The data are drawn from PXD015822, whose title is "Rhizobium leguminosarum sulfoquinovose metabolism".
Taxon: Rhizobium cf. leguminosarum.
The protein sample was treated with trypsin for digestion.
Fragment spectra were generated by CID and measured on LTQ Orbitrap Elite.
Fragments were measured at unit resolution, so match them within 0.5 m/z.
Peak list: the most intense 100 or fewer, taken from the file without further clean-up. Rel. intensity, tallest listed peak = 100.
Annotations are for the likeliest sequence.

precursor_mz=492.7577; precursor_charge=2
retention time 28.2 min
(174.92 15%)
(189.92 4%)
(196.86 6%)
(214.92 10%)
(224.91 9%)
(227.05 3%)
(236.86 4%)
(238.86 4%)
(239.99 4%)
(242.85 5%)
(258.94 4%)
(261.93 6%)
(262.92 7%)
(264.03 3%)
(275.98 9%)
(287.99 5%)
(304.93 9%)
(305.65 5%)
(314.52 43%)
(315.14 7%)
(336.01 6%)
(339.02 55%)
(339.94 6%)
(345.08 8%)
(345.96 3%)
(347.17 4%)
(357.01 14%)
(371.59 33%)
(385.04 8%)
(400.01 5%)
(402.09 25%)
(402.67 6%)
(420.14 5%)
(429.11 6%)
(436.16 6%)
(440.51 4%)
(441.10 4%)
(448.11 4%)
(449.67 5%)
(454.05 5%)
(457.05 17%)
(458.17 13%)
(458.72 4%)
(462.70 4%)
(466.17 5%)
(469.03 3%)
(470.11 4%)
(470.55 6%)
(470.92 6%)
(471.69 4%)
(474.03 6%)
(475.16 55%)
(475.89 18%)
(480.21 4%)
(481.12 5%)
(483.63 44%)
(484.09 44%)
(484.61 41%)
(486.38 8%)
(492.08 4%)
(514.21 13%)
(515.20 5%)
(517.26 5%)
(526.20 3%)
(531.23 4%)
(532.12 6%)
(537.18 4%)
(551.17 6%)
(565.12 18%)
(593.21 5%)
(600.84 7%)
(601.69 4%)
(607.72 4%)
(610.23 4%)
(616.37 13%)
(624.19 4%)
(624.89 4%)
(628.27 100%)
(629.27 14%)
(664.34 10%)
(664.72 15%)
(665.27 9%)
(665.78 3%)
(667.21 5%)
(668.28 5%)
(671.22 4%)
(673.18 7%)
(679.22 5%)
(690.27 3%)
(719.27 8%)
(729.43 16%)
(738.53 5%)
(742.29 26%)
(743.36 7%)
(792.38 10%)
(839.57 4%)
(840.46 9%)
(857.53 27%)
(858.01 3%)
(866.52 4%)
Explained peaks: {"174.92": "y1", "287.99": "y2", "345.08": "y3", "402.09": "y4", "531.23": "y5", "628.27": "y6", "314.52": "y6++", "742.29": "y7", "371.59": "y7++", "357.01": "b3", "454.05": "b4", "385.04": "y4-NH3", "514.21": "y5-NH3", "610.23": "y6-H2O", "224.91": "b2-H2O", "339.02": "b3-H2O", "436.16": "b4-H2O", "565.12": "b5-H2O", "679.22": "b7-H2O", "214.92": "a2", "484.09": "precursor-H2O++", "515.20": "y5-NH3 isotope", "629.27": "y6 isotope", "743.36": "y7 isotope"}
Candidate: ELNPEGGIR
Confidence: 99%
Modified residues: none
Formula: C41H69N13O15
Mass error: -2.8 ppm
Explained intensity: 44%
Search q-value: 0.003
Residues whose order the peaks leave open: E1-L2